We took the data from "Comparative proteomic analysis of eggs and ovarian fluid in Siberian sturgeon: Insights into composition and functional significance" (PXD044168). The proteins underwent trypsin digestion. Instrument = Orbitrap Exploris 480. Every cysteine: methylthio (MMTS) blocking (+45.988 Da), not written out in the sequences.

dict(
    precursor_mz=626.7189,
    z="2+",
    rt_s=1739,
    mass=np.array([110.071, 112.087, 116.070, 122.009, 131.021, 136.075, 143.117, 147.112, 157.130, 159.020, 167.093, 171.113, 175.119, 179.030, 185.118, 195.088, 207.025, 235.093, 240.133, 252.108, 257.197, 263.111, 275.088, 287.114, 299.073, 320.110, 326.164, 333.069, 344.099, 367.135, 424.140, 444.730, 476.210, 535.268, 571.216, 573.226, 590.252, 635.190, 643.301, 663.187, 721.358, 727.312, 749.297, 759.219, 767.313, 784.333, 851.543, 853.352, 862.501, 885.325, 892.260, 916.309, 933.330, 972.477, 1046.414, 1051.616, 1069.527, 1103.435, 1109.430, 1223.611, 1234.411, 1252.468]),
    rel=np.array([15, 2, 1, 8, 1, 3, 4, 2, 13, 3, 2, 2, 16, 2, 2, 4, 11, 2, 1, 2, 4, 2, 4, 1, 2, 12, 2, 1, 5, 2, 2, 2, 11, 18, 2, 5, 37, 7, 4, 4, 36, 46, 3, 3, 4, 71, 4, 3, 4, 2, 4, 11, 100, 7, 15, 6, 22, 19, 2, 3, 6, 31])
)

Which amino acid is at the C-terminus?
Arginine (R).

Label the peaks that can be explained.
110.071 → immonium H
112.087 → immonium R-NH3
122.009 → a1
143.117 → internal GL-CO
167.093 → internal GH-CO
171.113 → internal GL
175.119 → y1
179.030 → a2
195.088 → internal GH
207.025 → b2
252.108 → internal HN
287.114 → y5-NH3++
320.110 → b3
367.135 → internal HND
476.210 → y4
573.226 → y5-NH3
590.252 → y5
635.190 → a6
663.187 → b6
727.312 → y6
759.219 → b7-H2O
767.313 → y7-NH3
784.333 → y7
892.260 → b8
916.309 → y8-NH3
933.330 → y8
1046.414 → y9
1103.435 → y10

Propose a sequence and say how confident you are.
1) CGLCGHNDGER - 99%